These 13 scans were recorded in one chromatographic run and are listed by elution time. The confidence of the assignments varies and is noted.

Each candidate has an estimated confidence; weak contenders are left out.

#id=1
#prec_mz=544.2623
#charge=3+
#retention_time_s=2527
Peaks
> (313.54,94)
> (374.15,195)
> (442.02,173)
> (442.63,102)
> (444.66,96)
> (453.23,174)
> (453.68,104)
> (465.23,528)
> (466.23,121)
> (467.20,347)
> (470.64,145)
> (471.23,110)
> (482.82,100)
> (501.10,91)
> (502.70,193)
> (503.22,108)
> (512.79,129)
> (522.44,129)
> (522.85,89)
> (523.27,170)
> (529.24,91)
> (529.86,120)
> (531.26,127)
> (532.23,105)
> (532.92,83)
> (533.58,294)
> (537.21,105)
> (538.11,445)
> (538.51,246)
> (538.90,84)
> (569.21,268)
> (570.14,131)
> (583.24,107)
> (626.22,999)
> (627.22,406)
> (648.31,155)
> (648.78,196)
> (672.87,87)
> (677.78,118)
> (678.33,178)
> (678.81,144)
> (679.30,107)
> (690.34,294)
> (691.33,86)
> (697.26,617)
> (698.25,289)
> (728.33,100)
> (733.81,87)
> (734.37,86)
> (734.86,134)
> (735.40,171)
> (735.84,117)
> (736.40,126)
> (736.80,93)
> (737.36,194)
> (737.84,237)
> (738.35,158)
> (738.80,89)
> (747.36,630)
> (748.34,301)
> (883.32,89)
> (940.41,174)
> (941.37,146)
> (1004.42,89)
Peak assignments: 569.21 is y4, 626.22 is y5 +G, 313.54 is y5^2+, 697.26 is y6 +A, 883.32 is y7 +W, 940.41 is y8 +G, 470.64 is y8^2+, 583.24 is y10^2+ +PQ, 465.23 is b1 +(tmtpro)-C(cam), 690.34 is b3 +PQ, 747.36 is b4 +G, 467.20 is b5^2+ +W, 1004.42 is b6 +A, 502.70 is b6^2+, 531.26 is b7^2+ +G, 648.31 is b9^2+ +PH, 728.33 is b10^2+ +C(cam), 538.11 is parent-18^3+, 466.23 is b1 iso1, 570.14 is y4 iso1, 627.22 is y5 iso1, 691.33 is b3 iso1, 698.25 is y6 iso1, 748.34 is b4 iso1
Peptide call: (tmtpro)-C(cam)PQGWAGPHC(cam)R with an M+1 precursor
Certainty: almost certain
Calculated mass: 1628.7625 Da
Matched intensity: 56%
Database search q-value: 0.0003
Order not shown by the fragments: P2-Q3, P8-H9

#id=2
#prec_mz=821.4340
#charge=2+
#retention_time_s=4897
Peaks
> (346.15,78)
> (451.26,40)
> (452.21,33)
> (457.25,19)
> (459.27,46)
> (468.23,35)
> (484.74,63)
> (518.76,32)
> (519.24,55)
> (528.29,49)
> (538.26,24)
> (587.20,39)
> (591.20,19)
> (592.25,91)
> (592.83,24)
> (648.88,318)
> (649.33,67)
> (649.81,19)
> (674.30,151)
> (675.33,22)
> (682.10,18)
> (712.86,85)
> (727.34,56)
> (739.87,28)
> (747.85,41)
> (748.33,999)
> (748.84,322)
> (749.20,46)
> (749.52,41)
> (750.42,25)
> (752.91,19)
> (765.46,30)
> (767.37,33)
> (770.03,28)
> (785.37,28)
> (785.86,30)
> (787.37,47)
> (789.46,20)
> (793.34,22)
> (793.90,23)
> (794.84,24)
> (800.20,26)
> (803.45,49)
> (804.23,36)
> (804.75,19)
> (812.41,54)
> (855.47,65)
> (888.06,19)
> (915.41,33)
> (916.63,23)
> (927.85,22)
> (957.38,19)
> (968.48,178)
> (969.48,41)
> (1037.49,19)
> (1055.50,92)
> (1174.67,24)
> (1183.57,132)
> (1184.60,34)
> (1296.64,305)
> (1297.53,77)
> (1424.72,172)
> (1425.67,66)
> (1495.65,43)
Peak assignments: 346.15 is y3 +QAQ, 459.27 is y4 +I, 587.20 is y5 +Q, 674.30 is y6 +S, 787.37 is y7 +L, 915.41 is y8 +Q, 1174.67 is y10 +C(cam)V, 468.23 is b1 +(tmtpro)-Y, 727.34 is b3 +C(cam)V, 855.47 is b4 +Q, 968.48 is b5 +L, 1055.50 is b6 +S, 1183.57 is b7 +Q, 1296.64 is b8 +I, 1424.72 is b9 +Q, 1495.65 is b10 +A, 1037.49 is b6-18, 812.41 is parent-18^2+, 675.33 is y6 iso1, 969.48 is b5 iso1, 1184.60 is b7 iso1, 1297.53 is b8 iso1, 1425.67 is b9 iso1
Peptide call: (tmtpro)-YC(cam)VQLSQIQAQ
Certainty: almost certain
Calculated mass: 1640.8517 Da
Precursor error: +1.1 ppm
Matched intensity: 38%
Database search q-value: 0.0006
Order not shown by the fragments: C2-V3

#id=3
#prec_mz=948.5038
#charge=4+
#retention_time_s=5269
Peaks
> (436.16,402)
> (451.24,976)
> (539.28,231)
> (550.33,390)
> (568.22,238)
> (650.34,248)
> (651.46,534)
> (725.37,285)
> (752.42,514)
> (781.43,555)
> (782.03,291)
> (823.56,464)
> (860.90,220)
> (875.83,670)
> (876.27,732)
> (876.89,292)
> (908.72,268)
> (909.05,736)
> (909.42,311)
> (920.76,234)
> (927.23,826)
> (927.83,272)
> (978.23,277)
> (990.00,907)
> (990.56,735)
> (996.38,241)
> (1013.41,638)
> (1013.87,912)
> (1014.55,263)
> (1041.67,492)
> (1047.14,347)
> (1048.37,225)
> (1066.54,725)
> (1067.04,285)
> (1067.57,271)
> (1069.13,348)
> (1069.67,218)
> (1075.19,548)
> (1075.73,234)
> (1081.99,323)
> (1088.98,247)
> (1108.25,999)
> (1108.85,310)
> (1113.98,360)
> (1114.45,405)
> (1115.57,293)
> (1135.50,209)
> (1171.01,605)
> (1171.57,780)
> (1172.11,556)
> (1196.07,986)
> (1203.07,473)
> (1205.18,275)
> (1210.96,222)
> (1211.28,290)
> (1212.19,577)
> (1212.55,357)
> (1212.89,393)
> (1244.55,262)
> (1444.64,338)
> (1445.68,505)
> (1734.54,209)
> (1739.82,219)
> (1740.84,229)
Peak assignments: 451.24 is y1 +K(tmtpro), 550.33 is y2 +V, 651.46 is y3 +T, 752.42 is y4 +T, 823.56 is y5 +A, 1066.54 is y7 +DQ, 725.37 is y10^2+ +FHV, 1135.50 is b6, 568.22 is b6^2+, 1171.57 is b14^2+, 1244.55 is b15^2+ +F, 875.83 is b16^3+ +H, 909.05 is b17^3+ +V, 990.00 is b19^3+ +DQ, 1205.18 is y16-18^2+, 1113.98 is b13^2+ or b23^3+
Peptide call: (tmtpro)-WERPFDVEATK(tmtpro)EEDFHVDQATTVK(tmtpro) with an M+1 precursor
Certainty: highly likely
Calculated mass: 3788.9831 Da
Matched intensity: 30%
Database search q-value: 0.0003
Order not shown by the fragments: W1-D6, V7-D14, D18-Q19

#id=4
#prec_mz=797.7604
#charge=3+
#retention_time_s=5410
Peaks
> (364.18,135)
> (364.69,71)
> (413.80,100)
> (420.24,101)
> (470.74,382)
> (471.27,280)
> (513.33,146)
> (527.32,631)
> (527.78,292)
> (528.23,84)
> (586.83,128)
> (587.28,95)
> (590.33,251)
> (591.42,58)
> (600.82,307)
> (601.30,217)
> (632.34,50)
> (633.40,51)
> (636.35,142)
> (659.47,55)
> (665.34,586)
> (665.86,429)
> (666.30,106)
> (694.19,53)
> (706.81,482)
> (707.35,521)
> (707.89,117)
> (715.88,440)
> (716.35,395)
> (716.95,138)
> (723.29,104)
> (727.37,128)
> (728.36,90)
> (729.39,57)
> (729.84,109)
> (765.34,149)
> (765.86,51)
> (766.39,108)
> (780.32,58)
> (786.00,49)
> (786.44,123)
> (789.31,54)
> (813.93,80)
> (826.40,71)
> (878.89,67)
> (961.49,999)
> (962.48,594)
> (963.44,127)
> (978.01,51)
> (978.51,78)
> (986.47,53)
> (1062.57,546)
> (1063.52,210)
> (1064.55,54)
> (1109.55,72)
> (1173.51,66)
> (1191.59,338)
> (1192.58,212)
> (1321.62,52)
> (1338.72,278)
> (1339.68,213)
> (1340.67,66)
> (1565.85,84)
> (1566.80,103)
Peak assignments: 636.35 is y5, 765.34 is y6 +E, 961.49 is y8 +PV, 1062.57 is y9 +T, 1191.59 is y10 +E, 1338.72 is y11 +F, 1565.85 is y13 +NL, 986.47 is y17^2+, 420.24 is b1 +(tmtpro)-N(deam), 590.33 is b3 +AV, 727.37 is b4 +H, 364.18 is b4^2+, 826.40 is b5 +V, 413.80 is b5^2+, 470.74 is b6^2+ +N, 527.32 is b7^2+ +L, 600.82 is b8^2+ +F, 665.34 is b9^2+ +E, 715.88 is b10^2+ +T, 813.93 is b12^2+ +PV, 1109.55 is b17^2+, 1173.51 is y10-18, 587.28 is y10-18^2+, 1321.62 is y11-17, 707.35 is b10-18^2+ or b10-17^2+, 591.42 is b3 iso1, 962.48 is y8 iso1, 1063.52 is y9 iso1, 1192.58 is y10 iso1, 1339.68 is y11 iso1
Peptide call: (tmtpro)-N(deam)AVHVNLFETPVEAQYVR
Certainty: almost certain
Calculated mass: 2390.2555 Da
Precursor error: +1.6 ppm
Matched intensity: 64%
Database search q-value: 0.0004
Order not shown by the fragments: A2-V3, P11-V12, A14-V17

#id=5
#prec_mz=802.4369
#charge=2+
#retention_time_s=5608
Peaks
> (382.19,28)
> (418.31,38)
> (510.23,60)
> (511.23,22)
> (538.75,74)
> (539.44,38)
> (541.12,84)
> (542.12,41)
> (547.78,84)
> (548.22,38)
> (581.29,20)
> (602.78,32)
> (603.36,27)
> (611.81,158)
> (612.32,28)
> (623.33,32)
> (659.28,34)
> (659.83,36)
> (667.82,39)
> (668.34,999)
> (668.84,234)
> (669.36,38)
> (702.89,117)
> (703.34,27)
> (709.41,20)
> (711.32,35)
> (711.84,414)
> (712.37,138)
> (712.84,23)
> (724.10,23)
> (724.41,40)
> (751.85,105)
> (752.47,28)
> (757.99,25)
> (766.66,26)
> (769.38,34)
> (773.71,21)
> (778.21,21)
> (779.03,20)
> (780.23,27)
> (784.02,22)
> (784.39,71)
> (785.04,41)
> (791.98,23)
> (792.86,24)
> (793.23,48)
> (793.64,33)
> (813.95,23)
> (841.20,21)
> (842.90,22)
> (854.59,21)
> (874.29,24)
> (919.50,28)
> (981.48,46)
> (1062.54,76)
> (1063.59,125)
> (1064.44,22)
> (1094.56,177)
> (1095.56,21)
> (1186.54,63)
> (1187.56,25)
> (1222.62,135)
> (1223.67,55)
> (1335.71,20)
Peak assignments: 382.19 is y3 +ISY, 510.23 is y4 +Q, 623.33 is y5 +L, 724.41 is y6 +T, 1186.54 is y10, 418.31 is b1 +(tmtpro)-I, 581.29 is b2 +Y, 709.41 is b3 +Q, 981.48 is b6 +GNT, 1094.56 is b7 +L, 1222.62 is b8 +Q, 1335.71 is b9 +I, 511.23 is y4 iso1, 1095.56 is b7 iso1, 1187.56 is y10 iso1, 1223.67 is b8 iso1
Peptide call: (tmtpro)-IYQGNTLQISY
Certainty: highly likely
Calculated mass: 1602.8578 Da
Precursor error: +0.9 ppm
Matched intensity: 18%
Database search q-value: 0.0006
Order not shown by the fragments: G4-N5, S10-Y11

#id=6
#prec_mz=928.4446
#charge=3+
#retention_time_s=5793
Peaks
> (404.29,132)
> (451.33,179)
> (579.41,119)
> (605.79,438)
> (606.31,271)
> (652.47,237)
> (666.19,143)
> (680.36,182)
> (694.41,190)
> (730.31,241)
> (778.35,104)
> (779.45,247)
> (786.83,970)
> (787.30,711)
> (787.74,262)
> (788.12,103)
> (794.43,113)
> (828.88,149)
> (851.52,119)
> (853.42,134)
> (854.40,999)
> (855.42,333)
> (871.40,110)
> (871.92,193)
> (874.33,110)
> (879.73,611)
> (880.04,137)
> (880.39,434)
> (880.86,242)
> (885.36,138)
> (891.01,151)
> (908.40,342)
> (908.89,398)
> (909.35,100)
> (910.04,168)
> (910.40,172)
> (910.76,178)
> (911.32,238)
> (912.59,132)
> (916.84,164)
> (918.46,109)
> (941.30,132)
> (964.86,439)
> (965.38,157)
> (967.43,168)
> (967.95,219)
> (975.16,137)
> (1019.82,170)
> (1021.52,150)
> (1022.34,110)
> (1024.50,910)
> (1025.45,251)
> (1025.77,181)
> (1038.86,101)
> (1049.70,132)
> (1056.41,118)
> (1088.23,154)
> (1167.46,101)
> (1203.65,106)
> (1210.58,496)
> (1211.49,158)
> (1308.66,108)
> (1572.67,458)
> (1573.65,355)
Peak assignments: 451.33 is y1 +K(tmtpro), 579.41 is y2 +Q, 694.41 is y3 +D, 854.40 is y4 +C(cam), 967.43 is y5 +I, 1024.50 is y6 +G, 1210.58 is y7 +W, 605.79 is y7^2+, 794.43 is b4, 941.30 is b5 +F, 1056.41 is b6 +D, 666.19 is b8^2+ +DC(cam), 730.31 is b9^2+ +Q, 1572.67 is b10 +I, 786.83 is b10^2+, 879.73 is b11^2+ +W, 908.89 is b12^2+ +G, 964.86 is b13^2+ +I, 912.59 is y12-18^2+, 855.42 is y4 iso1, 1025.45 is y6 iso1, 1211.49 is y7 iso1, 1573.65 is b10 iso1
Peptide call: (tmtpro)-TC(cam)VEFDDC(cam)QIWGIC(cam)DQK(tmtpro) with an M+1 precursor
Certainty: almost certain
Calculated mass: 2781.3058 Da
Matched intensity: 53%
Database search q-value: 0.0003
Order not shown by the fragments: T1-E4, D7-C8

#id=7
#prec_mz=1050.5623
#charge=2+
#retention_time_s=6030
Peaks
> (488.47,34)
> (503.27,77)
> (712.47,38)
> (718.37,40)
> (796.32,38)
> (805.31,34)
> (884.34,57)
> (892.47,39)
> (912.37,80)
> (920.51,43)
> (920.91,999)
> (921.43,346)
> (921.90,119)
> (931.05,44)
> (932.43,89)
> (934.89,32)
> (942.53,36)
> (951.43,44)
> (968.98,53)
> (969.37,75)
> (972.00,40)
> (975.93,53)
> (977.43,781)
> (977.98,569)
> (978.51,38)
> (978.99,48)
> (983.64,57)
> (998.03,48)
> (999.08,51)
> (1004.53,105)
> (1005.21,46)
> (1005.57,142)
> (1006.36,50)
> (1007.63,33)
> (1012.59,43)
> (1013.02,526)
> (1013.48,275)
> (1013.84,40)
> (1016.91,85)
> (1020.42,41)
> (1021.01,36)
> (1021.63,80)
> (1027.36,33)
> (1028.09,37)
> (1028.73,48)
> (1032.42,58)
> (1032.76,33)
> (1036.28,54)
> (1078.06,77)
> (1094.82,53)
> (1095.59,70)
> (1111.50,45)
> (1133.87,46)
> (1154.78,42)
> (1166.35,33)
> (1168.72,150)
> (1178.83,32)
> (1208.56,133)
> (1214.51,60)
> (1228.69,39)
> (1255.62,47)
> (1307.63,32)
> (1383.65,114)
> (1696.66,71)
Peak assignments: 932.43 is y9, 1095.59 is y10 +Y, 1208.56 is y11 +I, 503.27 is b2 +(tmtpro)-VV, 718.37 is b4 +SQ, 805.31 is b5 +S, 892.47 is b6 +S, 1005.57 is b7 +I, 1168.72 is b8 +Y, 1255.62 is b9 +S, 1383.65 is b10 +Q
Peptide call: (tmtpro)-VVSQSSIYSQTENLIAG
Certainty: highly likely
Calculated mass: 2099.1071 Da
Precursor error: +1.4 ppm
Matched intensity: 14%
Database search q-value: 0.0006
Order not shown by the fragments: V1-V2, S3-Q4, T11-G17

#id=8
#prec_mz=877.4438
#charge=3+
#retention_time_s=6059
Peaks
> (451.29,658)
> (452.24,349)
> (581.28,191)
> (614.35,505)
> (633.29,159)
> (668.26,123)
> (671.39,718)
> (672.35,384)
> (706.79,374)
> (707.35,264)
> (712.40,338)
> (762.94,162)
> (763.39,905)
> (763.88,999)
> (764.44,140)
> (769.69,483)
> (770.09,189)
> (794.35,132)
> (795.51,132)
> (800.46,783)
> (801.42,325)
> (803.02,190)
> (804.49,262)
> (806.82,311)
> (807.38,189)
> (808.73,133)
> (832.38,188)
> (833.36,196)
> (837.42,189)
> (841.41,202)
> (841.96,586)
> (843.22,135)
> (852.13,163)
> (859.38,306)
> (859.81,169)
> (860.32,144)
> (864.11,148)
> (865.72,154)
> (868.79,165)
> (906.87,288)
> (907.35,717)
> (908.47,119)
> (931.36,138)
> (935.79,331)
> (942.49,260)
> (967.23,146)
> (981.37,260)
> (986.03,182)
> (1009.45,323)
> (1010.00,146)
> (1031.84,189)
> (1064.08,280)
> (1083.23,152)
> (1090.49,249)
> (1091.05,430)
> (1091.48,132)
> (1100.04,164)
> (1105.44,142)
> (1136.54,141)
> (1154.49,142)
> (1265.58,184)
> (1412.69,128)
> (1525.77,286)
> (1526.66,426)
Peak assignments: 451.29 is y1 +K(tmtpro), 614.35 is y2 +Y, 671.39 is y3 +G, 800.46 is y4 +E, 931.36 is y5 +M, 1105.44 is y7 +SS, 804.49 is y11^2+, 868.79 is y12^2+ +E, 837.42 is b5, 1136.54 is b8 +GEI, 1265.58 is b9 +E, 633.29 is b9^2+, 1412.69 is b10 +F, 706.79 is b10^2+, 1525.77 is b11 +I, 763.88 is b11^2+, 806.82 is b12^2+ +S, 1009.45 is b16^2+, 1090.49 is b17^2+ +Y, 841.41 is b13-18^2+, 672.35 is y3 iso1, 801.42 is y4 iso1
Peptide call: (tmtpro)-TTNTDGEIEFISSMEGYK(tmtpro)
Certainty: almost certain
Calculated mass: 2629.3078 Da
Precursor error: +0.7 ppm
Matched intensity: 42%
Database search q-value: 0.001
Order not shown by the fragments: T1-D5

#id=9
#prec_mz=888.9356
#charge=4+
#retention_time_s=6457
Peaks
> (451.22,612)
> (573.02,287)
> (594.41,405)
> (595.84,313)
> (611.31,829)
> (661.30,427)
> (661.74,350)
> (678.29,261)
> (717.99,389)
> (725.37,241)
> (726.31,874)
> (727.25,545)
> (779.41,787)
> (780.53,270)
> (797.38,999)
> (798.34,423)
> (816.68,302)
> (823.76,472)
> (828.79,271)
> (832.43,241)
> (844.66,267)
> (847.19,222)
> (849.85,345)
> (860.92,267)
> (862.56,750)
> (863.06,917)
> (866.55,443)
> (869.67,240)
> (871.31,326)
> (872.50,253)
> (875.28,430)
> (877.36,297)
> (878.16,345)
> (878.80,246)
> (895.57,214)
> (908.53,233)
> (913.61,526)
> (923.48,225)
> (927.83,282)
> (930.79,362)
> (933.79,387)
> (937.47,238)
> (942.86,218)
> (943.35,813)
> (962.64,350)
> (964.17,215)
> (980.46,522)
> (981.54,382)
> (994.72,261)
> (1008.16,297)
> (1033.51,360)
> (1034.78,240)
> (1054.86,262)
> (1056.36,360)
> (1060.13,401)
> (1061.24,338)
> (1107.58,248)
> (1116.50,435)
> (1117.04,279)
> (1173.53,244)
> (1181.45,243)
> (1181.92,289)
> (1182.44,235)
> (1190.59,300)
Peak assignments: 451.22 is y1 +K(tmtpro), 611.31 is y2 +C(cam), 726.31 is y3 +D, 797.38 is y4 +A, 678.29 is y10^2+, 937.47 is y14^2+, 1116.50 is y17^2+ +LDE, 1181.92 is y18^2+ +M, 594.41 is b3 +(tmtpro)-AAF, 779.41 is b5 +GQ, 923.48 is b7 +GS, 980.46 is b8 +G, 1190.59 is b10 +PI, 1033.51 is b17^2+, 780.53 is b5 iso1, 798.34 is y4 iso1, 981.54 is b8 iso1
Peptide call: (tmtpro)-AAFGQGSGPIMLDEVQC(cam)MGTEASLADC(cam)K(tmtpro) with an M+1 precursor
Certainty: highly likely
Calculated mass: 3550.7061 Da
Matched intensity: 34%
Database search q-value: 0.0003
Order not shown by the fragments: A1-F3, G4-Q5, G6-S7, P9-I10, L12-E14, V15-C17, G19-L24

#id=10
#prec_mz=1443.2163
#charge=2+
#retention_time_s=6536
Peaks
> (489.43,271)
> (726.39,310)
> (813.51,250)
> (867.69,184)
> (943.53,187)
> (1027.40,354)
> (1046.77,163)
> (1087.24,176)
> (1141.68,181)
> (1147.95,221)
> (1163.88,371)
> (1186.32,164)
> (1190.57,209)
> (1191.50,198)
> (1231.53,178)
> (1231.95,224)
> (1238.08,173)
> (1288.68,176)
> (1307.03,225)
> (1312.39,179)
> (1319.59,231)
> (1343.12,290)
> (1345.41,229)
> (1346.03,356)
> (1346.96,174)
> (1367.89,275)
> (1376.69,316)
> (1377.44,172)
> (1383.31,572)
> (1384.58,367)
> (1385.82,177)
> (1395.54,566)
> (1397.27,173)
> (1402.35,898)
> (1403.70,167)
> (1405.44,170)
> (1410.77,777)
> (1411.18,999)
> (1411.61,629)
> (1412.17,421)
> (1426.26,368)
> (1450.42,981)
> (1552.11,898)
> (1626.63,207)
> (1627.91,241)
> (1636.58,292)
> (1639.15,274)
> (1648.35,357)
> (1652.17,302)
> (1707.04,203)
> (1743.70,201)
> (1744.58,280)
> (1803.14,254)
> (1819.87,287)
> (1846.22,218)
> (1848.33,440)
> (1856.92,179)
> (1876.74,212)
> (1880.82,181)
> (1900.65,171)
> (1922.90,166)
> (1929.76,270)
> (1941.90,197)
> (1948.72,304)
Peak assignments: 813.51 is y7, 1027.40 is y9 +VD, 1190.57 is y10 +Y, 1319.59 is y11 +E, 1376.69 is y12 +G, 489.43 is b2 +(tmtpro)-AL, 1922.90 is y16-18, 1191.50 is y10 iso1
Peptide call: (tmtpro)-ALVIGGEAC(cam)M(ox)WGEYVDNTNLVPR with an M+1 precursor
Certainty: more likely than not

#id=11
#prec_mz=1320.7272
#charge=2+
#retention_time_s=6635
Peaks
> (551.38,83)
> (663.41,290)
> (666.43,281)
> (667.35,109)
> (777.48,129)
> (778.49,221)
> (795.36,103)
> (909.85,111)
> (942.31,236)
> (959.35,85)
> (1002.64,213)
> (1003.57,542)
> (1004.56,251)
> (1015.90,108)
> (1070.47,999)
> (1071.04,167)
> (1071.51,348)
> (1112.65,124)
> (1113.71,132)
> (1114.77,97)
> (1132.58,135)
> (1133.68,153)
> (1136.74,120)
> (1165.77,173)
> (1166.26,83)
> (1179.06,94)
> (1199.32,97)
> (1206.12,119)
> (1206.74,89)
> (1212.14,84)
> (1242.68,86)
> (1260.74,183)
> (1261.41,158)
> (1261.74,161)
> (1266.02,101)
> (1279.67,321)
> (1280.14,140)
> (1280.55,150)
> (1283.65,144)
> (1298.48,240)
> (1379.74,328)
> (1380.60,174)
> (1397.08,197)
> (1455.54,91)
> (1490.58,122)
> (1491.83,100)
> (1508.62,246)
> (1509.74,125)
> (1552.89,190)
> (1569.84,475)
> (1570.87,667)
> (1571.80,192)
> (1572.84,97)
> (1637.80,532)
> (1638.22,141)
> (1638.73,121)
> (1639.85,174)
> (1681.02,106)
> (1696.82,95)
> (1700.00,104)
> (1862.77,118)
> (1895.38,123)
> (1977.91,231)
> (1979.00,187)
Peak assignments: 663.41 is y3 +LVK(tmtpro), 778.49 is y4 +N(deam), 1003.57 is y6 +PQ, 1132.58 is y7 +E, 1570.87 is y11, 551.38 is b2 +(tmtpro)-VF, 666.43 is b3 +D, 795.36 is b4 +E, 942.31 is b5 +F, 1070.47 is b6 +Q, 1379.74 is b9 +PLV, 1508.62 is b10 +E, 1637.80 is b11 +E, 1862.77 is b13 +PQ, 1977.91 is b14 +N(deam), 1552.89 is y11-18, 667.35 is b3 iso1, 1004.56 is y6 iso1, 1380.60 is b9 iso1, 1509.74 is b10 iso1, 1571.80 is y11 iso1, 1979.00 is b14 iso1
Peptide call: (tmtpro)-VFDEFQPLVEEPQN(deam)LVK(tmtpro)
Certainty: highly likely
Alternatives: (tmtpro)-VFDEFQPLVEEPQ(deam)NLVK(tmtpro), less likely
The site of the modification is ambiguous.
Calculated mass: 2639.4344 Da
Precursor error: +2.1 ppm
Matched intensity: 50%
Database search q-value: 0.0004
Order not shown by the fragments: V1-F2, P7-V9, P12-Q13, L15-K17

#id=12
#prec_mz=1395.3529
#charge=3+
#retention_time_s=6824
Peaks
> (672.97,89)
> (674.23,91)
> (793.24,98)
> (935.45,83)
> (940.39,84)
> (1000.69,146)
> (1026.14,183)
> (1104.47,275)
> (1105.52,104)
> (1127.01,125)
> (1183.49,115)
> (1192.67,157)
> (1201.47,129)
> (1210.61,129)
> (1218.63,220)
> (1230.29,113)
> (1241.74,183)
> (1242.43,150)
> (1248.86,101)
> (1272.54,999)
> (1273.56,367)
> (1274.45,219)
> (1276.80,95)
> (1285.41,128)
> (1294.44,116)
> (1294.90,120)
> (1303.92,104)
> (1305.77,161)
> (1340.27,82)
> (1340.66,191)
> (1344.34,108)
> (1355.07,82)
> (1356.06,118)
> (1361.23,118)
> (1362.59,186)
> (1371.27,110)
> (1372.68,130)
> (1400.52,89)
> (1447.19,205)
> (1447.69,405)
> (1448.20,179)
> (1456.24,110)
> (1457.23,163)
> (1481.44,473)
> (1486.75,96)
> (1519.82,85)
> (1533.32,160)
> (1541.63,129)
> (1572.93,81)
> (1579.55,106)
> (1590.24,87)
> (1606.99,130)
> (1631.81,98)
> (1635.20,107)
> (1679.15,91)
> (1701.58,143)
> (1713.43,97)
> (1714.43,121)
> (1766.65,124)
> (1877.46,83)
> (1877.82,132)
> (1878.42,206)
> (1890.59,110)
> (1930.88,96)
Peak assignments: 1104.47 is y10, 1272.54 is y12 +PA, 1486.75 is y14 +TL, 1930.88 is y18, 1241.74 is y23^2+, 1701.58 is b13, 1127.01 is b18^2+, 1183.49 is b19^2+ +L, 1456.24 is b24^2+, 1877.82 is b32^2+, 1340.27 is b22-18^2+, 1447.19 is b24-18^2+, 1105.52 is y10 iso1, 1273.56 is y12 iso1
Peptide call: (tmtpro)-LHDNENAWSGDSAPVELILSDETLPAPEFTAEPASR with an M+1 precursor
Certainty: highly likely
Calculated mass: 4182.0354 Da
Matched intensity: 31%
Order not shown by the fragments: L1-A13, P14-I18, S20-E22, T23-L24, P25-A26, P27-E32, P33-R36

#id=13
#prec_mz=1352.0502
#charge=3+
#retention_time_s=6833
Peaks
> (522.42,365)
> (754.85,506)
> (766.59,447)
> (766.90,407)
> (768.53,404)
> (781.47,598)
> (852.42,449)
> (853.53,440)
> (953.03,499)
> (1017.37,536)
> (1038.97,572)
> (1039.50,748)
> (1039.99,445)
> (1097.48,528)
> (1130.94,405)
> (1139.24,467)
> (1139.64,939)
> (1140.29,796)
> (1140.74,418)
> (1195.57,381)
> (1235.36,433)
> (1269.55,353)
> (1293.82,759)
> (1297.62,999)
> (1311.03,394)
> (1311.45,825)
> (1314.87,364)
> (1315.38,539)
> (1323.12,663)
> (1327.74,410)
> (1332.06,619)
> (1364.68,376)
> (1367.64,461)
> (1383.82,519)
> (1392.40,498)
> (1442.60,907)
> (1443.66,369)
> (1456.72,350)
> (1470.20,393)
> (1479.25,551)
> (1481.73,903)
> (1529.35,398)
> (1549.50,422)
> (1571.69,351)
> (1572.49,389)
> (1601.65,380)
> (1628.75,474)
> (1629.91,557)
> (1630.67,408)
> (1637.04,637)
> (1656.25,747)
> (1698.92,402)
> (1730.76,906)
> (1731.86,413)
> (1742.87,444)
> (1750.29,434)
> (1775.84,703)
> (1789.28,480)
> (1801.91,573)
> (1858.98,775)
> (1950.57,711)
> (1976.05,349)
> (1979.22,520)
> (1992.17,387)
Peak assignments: 522.42 is y2 +AK(tmtpro), 781.47 is y5 +SAT, 1097.48 is y8 +GQM, 1327.74 is y10 +ET, 1442.60 is y11 +D, 1628.75 is y13 +SV, 1775.84 is y14 +F, 953.03 is y15^2+ +E, 1976.05 is y16 +A, 1601.65 is y27^2+, 852.42 is b2 +(tmtpro)-K(tmtpro)D, 1979.22 is b12, 1139.64 is b15^2+ +VAE, 1571.69 is b23^2+, 1801.91 is b28^2+, 1637.04 is b24^2+ or b9, 1443.66 is y11 iso1, 1629.91 is y13 iso1
Peptide call: (tmtpro)-K(tmtpro)DPEGLFLQDNIVAEFSVDETGQMSATAK(tmtpro) with an M+1 precursor
Certainty: highly likely
Calculated mass: 4052.1234 Da
Matched intensity: 28%
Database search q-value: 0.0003
Order not shown by the fragments: K1-D2, P3-I12, S17-V18, E20-T21, G22-Q23, S25-T27

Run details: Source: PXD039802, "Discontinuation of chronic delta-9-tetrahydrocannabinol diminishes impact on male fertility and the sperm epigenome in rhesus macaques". The sample was taken from Macaca mulatta. Seminal fluid proteins digested on S-Trap micro with trypsin, labelled with TMTpro 18-plex in two plexes with pooled references; 2D reversed-phase fractionation (20 fractions), 140-min LC, Orbitrap Fusion SPS-MS3. Sample conditions: run type: fraction series; material: seminal fluid; mixed conditions: pre-THC, moderate THC, heavy THC and post-discontinuation samples plus pooled reference. Cleavage enzyme: trypsin. The measurements were made on Orbitrap Fusion. Fragments were measured at unit resolution, so match them within 0.5 m/z.